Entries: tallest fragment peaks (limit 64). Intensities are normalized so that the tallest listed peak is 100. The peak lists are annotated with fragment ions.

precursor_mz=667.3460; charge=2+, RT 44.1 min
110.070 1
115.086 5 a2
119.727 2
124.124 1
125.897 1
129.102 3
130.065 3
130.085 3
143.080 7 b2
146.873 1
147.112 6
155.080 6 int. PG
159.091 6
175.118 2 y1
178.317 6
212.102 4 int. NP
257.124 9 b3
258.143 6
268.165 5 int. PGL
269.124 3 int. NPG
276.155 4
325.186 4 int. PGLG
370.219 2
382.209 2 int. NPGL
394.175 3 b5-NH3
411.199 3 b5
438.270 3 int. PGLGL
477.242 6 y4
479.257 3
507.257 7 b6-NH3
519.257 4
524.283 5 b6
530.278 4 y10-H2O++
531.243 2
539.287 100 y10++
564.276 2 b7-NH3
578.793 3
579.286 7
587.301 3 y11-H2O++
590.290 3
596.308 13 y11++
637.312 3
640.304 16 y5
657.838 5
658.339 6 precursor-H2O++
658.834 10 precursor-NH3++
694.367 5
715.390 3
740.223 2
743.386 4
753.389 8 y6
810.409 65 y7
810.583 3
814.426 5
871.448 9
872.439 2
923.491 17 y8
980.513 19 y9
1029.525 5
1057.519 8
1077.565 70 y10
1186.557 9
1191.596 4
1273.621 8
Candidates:
1. AANPGLGLYNTSR | firm, 99%
Chemical formula: C57H92N18O19
Theoretical neutral mass: 1332.6786 Da
Mass error: -0.9 ppm
Bonds covered: 9 of 12
Observed mass: 1332.677 Da
Another precursor seems to contribute: MRNEVLAGWEK, charge 2, m/z 666.84; its peaks: 147.112 [y1] | 276.155 [y2] | 519.257 [y4] | 590.290 [y5] | 743.386 [b6] | 814.426 [b7] | 871.448 [b8] | 1057.519 [b9] | 1186.557 [b10]

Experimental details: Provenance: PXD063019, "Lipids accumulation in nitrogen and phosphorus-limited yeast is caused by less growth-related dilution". The study's record names Yarrowia lipolytica and Rhodotorula toruloides. Recorded for this sample: strain: IFO0880; material: cells; method: label-free data-dependent acquisition, Orbitrap Fusion Lumos. The peptides come from proteins digested with trypsin. Fragmentation used: HCD.